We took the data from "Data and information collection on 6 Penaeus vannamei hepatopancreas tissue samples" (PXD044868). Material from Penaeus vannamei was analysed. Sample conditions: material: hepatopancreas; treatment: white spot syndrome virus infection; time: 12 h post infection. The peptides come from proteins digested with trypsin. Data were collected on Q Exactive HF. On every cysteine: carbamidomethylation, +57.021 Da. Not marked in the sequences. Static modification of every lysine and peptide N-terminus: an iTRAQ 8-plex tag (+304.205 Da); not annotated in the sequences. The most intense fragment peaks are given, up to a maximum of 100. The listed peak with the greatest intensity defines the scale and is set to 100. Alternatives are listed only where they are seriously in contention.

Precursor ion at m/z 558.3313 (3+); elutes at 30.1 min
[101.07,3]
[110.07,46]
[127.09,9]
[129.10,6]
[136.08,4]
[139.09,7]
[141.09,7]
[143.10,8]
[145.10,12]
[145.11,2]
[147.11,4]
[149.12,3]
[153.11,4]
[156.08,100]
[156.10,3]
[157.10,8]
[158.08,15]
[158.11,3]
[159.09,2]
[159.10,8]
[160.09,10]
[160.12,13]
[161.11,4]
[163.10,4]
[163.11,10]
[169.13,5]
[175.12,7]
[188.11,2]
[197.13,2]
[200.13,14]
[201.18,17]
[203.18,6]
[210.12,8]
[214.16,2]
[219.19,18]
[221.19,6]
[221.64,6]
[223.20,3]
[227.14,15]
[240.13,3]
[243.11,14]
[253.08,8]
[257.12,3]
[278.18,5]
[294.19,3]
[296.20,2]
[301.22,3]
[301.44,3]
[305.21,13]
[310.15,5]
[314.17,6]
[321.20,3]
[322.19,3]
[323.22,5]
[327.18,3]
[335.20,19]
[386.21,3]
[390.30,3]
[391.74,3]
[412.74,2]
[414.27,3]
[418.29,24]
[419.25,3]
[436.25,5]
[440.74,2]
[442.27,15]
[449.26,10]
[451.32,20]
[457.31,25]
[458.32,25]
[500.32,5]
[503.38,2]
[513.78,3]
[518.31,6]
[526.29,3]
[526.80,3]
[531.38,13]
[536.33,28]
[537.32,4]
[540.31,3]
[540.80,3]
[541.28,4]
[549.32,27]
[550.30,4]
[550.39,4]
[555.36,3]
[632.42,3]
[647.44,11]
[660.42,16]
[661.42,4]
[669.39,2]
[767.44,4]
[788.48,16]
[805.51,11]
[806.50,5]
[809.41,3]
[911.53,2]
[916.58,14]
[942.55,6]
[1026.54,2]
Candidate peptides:
- HINLDEPVK | almost certain, 99%
Mods: only the fixed ones
Theoretical neutral mass: 1671.9769 Da
Precursor mass error: -2.9 ppm
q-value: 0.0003
From protein: carnitine O-palmitoyltransferase (C7M84_008677, A0A423T8Y2)
Species: Penaeus vannamei
Neutral mass: 1671.972 Da
Order not shown by the fragments: none
Annotation: Imm-H 110.07 | b(1)++ 221.64 | b(2)++ 278.18 | tag ion 305.21 | b(3)++ 335.20 | b(4)++ 391.74 | a(1) 414.27 | b(5)-NH3++ 440.74 | b(1) 442.27 | b(5)++ 449.26 | y(1) 451.32 | b(6)++ 513.78 | y(2) 550.39 | b(2) 555.36 | y(3) 647.44 | b(3) 669.39 | b(6) 1026.54